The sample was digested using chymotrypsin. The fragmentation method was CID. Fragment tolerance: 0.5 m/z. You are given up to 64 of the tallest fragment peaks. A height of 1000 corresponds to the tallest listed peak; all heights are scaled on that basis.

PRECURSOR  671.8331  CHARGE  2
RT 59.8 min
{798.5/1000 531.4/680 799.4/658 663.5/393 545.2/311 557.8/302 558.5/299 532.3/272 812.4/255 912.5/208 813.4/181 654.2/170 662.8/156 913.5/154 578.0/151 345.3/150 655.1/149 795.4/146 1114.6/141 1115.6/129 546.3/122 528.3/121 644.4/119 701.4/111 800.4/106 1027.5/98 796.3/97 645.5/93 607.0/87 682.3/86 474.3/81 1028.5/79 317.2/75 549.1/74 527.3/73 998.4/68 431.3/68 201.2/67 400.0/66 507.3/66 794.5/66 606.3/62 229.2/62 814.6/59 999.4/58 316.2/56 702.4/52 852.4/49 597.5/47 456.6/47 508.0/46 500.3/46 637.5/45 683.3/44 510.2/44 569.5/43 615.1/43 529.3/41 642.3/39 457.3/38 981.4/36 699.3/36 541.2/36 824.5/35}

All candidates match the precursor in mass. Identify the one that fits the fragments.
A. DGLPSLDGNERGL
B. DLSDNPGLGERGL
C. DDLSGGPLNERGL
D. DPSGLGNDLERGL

It is B, DLSDNPGLGERGL. Looking at matched b and y ions, we get 7 for A, 22 for B, 15 for C and 7 for D.

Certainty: 99%
Fragment annotation:
  345.3 y3 +RGL
  474.3 y4 +E
  531.4 y5 +G
  644.4 y6 +L
  701.4 y7 +G
  798.5 y8 +P
  912.5 y9 +N
  1027.5 y10 +D
  1114.6 y11 +S
  557.8 y11(2+)
  229.2 b2 +DL
  316.2 b3 +S
  431.3 b4 +D
  545.2 b5 +N
  642.3 b6 +P
  699.3 b7 +G
  812.4 b8 +L
  998.4 b10 +GE
  578.0 b11(2+) +R
  457.3 y4-NH3
  527.3 b5-H2O
  528.3 b5-NH3
  682.3 b7-NH3
  794.5 b8-H2O
  795.4 b8-NH3
  852.4 b9-NH3
  981.4 b10-NH3
  201.2 a2
  662.8 prec-H2O(2+)
  529.3 b5-NH3+i
  532.3 y5+i
  546.3 b5+i
  702.4 y7+i
  796.3 b8-NH3+i
  799.4 y8+i
  913.5 y9+i
  1028.5 y10+i